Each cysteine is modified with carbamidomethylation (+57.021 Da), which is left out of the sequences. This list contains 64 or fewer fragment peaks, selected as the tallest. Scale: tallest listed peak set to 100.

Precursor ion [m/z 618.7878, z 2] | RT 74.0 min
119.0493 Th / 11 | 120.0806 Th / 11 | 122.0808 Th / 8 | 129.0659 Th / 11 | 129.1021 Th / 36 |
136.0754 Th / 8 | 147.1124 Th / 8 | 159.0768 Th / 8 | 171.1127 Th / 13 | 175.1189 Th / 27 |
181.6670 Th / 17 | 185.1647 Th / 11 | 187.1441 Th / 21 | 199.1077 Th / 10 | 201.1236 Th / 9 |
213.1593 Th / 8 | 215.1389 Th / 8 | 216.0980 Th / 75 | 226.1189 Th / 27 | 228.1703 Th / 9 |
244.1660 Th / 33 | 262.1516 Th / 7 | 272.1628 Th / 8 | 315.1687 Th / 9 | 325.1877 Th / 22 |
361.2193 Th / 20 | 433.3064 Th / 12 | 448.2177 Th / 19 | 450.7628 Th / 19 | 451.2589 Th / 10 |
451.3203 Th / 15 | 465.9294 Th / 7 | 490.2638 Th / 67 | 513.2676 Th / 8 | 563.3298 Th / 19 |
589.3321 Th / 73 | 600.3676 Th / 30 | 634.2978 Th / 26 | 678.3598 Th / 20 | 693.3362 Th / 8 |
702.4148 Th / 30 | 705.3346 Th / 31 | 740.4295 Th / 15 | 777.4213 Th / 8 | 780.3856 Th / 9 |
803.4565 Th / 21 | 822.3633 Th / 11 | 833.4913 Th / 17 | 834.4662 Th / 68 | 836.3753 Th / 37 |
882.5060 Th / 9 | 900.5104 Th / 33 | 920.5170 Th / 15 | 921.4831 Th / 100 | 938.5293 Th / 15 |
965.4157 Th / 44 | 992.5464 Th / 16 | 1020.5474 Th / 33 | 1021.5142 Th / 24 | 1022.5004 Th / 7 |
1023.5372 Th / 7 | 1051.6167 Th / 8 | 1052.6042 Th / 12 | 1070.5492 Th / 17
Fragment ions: 175.1189: y1; 448.2177: y4; 634.2978: y5; 705.3346: y6; 836.3753: y7; 965.4157: y8; 159.0768: b2; 272.1628: b3; 244.1660: a3
Candidate peptides:
1. TGIEMAWSEGR: 99%
Elemental formula: C52H81N15O18S
Precursor mass error: +0.5 ppm
Share of listed intensity explained: 17%
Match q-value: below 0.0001
Source protein: Acetyl-coenzyme A synthetase (acsA, P9WQD1)
Taxon: Mycobacterium tuberculosis

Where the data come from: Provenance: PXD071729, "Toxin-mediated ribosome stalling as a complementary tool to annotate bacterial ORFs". Material from Mycobacterium tuberculosis H37Rv was analysed. The digesting enzyme was trypsin. Mass spectrometer: Orbitrap Eclipse.